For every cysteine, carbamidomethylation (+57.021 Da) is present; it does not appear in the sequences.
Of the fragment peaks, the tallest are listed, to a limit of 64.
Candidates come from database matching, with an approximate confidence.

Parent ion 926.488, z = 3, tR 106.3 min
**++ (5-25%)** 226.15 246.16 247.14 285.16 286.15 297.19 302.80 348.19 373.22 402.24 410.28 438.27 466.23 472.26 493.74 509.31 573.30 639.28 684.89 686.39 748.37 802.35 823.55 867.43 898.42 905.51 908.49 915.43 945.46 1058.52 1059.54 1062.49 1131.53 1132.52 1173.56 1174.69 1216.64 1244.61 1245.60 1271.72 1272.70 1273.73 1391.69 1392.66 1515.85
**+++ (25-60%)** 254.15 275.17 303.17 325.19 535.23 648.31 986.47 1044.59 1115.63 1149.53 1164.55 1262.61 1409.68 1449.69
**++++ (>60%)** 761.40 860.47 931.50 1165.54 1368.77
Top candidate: VFTPGQGNNAYIFPGVALAVILCEAR, 99%
Chemical formula: C127H197N33O35S
Cleavages seen: 16 of 25
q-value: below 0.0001
Protein: NAD-dependent malic enzyme, mitochondrial (Me2, Q99KE1)
Location: 459-484
Observed mass: 2776.442 Da
Residues the ladder does not order: V1-F2, P4-N9, G15-V16, C23-E24, A25-R26
What each peak is: y2 at 246.16, y4 at 535.23, y5 at 648.31, y6 at 761.40, y7 at 860.47, y8 at 931.50, y9 at 1044.59, y10 at 1115.63, y12 at 1271.72, y13 at 1368.77, y13^2 at 684.89, y14 at 1515.85, b2 at 247.14, b3 at 348.19, b9 at 915.43, b10 at 986.47, b11 at 1149.53, b12 at 1262.61, b13 at 1409.68, b12-18 at 1244.61, b13-18 at 1391.69, b13-17 at 1392.66, int(PGV) at 254.15, int(PGVA) at 325.19, int(PGVAL) at 438.27, int(PGVALA) at 509.31, b12-18 13C at 1245.60

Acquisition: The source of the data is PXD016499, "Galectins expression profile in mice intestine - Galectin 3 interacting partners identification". Sample: Mus musculus. The protease here was trypsin. Which fragmentation method? HCD.